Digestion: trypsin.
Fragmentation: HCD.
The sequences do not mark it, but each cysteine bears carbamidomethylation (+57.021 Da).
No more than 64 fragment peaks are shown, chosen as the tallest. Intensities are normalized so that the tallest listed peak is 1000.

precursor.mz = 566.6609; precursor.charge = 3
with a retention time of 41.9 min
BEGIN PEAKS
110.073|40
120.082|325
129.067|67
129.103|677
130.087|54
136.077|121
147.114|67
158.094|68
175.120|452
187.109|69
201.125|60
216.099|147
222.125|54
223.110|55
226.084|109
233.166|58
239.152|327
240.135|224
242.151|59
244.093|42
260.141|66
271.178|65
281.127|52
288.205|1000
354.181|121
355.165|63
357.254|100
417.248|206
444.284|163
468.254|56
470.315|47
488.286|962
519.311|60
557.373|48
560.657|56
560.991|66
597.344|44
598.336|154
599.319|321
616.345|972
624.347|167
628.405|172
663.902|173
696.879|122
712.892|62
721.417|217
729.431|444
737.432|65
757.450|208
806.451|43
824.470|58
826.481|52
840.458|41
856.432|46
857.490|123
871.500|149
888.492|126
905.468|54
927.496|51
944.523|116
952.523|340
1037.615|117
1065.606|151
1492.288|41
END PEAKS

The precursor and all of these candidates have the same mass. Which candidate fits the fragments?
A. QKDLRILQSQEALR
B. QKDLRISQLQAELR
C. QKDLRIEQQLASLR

Answer: B
Compare the matched b and y ions: 7 for A, 10 for B and 5 for C.

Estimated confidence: 0.99
Peak assignments: b_2-18^2 at 120.082, y_1-17 at 158.094, y_1 at 175.120, int IS at 201.125, int SQ at 216.099, b_2-18 at 239.152, b_2-17 at 240.135, int QL at 242.151, y_2-17 at 271.178, y_2 at 288.205, b_3-18 at 354.181, b_3-17 at 355.165, y_3 at 417.248, int LRIS at 470.315, y_4 at 488.286, precursor-18^3 at 560.657, precursor-17^3 at 560.991, b_10-17^2 at 597.344, y_5-18 at 598.336, y_5-17 at 599.319, y_5 at 616.345, b_5-17 at 624.347, y_11^2 at 663.902, y_12^2 at 721.417, y_6 at 729.431, b_6-17 at 737.432, b_7-17 at 824.470, y_7-17 at 840.458, y_7 at 857.490, y_8-17 at 927.496, y_8 at 944.523, b_8-17 at 952.523, b_9-17 at 1065.606